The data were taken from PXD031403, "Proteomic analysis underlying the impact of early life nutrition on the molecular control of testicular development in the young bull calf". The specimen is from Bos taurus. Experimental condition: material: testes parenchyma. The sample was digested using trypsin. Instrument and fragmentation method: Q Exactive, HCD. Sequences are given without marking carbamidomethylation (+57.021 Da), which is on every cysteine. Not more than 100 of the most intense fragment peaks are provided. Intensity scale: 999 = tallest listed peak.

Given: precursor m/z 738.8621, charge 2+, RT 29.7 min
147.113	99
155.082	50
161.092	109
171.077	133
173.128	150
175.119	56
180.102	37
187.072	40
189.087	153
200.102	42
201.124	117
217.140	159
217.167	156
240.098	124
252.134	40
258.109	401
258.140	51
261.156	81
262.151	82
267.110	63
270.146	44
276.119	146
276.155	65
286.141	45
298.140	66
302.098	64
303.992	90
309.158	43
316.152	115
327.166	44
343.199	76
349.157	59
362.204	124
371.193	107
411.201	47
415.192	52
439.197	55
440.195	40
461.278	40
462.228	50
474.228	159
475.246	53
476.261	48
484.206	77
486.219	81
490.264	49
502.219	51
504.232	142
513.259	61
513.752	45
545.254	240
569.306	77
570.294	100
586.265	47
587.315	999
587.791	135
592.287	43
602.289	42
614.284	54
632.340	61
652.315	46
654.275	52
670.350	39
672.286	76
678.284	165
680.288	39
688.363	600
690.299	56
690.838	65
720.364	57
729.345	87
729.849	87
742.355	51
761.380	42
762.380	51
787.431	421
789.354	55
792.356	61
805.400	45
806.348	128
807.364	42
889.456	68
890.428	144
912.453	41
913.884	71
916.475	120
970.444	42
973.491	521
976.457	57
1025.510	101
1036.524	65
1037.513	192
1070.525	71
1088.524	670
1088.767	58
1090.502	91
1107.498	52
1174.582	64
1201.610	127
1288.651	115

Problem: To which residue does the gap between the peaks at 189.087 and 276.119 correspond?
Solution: Delta = 87.032; match: serine (S) (residue mass 87.032).

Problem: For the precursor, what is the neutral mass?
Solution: 1475.710 Da, the result of (m/z minus 1.00728) times 2.

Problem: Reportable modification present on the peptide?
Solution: Nope.

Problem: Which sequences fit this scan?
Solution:
1) TSSLDGEVTPQTNK (confident)

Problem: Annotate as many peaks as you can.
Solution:
147.113  y1
261.156  y2
362.204  y3
490.264  y4
587.315  y5
688.363  y6
787.431  y7
916.475  y8
973.491  y9
1088.524  y10
1201.610  y11
1288.651  y12
189.087  b2
276.119  b3
504.232  b5
690.299  b7
569.306  y5-H2O
570.294  y5-NH3
670.350  y6-H2O
1070.525  y10-H2O
171.077  b2-H2O
258.109  b3-H2O
371.193  b4-H2O
486.219  b5-H2O
672.286  b7-H2O
161.092  a2
173.128  internal-SL-CO
187.072  internal-GE
201.124  internal-SL
286.141  internal-LDG
298.140  internal-SLD-H2O
302.098  internal-DGE
309.158  internal-TPQ-H2O
316.152  internal-SLD
327.166  internal-TPQ

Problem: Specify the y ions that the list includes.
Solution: y1, y2, y3, y4, y5, y6, y7, y8, y9, y10, y11 and y12.

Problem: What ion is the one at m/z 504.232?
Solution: The ion b5 accounts for m/z 504.232: the first 5 residues (TSSLD), charge 1+.

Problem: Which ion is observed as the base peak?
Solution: Peak m/z 587.315 -> y5: the last 5 residues (PQTNK), charge 1+.

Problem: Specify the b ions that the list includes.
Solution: b2, b3, b5 and b7.